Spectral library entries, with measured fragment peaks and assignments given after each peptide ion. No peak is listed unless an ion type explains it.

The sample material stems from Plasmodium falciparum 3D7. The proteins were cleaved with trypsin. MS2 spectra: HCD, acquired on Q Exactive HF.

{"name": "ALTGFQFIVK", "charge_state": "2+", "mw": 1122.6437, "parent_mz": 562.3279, "peak_list": [[84.081, 11, "K-NH3 immonium"], [86.097, 96, "L/I immonium"], [101.071, 10, "Q immonium"], [120.081, 29, "F immonium"], [129.102, 11, "y(1)-H2O"], [130.086, 13, "y(1)-NH3"], [147.112, 25, "y(1)"], [157.133, 100, "a(2)"], [185.128, 35, "b(2)"], [246.180, 20, "y(2)"], [276.133, 13, "internal FQ"], [506.333, 14, "y(4)"], [838.483, 16, "y(7)"], [939.525, 13, "y(8)"]]}
ID confidence: near certain

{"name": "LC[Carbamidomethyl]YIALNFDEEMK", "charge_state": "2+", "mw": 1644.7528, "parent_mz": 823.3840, "peak_list": [[120.081, 15, "F immonium"], [129.102, 20, "y(1)-H2O"], [136.076, 100, "Y immonium"], [147.113, 16, "y(1)"], [185.127, 16, "internal IA"], [246.126, 29, "a(2)"], [274.121, 94, "b(2)"], [278.154, 16, "y(2)"], [296.104, 17, "internal C[Carbamidomethyl]Y-CO"], [324.100, 15, "internal C[Carbamidomethyl]Y"], [437.185, 56, "b(3)"], [651.267, 16, "y(5)"], [798.324, 16, "y(6)"], [912.373, 43, "y(7)"], [1096.490, 48, "y(9)"], [1209.572, 19, "y(10)"]]}
ID confidence: near certain

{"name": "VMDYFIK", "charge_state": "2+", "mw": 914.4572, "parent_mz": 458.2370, "peak_list": [[72.081, 100, "V immonium"], [84.081, 12, "K-NH3 immonium"], [86.097, 29, "L/I immonium"], [104.053, 14, "M immonium"], [120.081, 21, "F immonium"], [129.102, 13, "y(1)-H2O"], [130.087, 10, "y(1)-NH3"], [136.076, 16, "Y immonium"], [147.113, 21, "y(1)"], [203.121, 34, "a(2)"], [231.116, 3, "b(2)"], [233.164, 6, "internal FI-CO"], [247.074, 7, "internal MD"], [251.101, 10, "internal DY-CO"], [260.197, 18, "y(2)"], [261.160, 2, "internal FI"], [279.097, 25, "internal DY"], [283.144, 5, "internal YF-CO"], [311.138, 4, "internal YF"], [346.145, 2, "b(3)"], [407.266, 10, "y(3)"], [410.138, 20, "internal MDY"], [426.166, 16, "internal DYF"], [557.208, 4, "internal MDYF"], [570.328, 7, "y(4)"], [685.356, 9, "y(5)"], [816.395, 6, "y(6)"]]}
ID confidence: near certain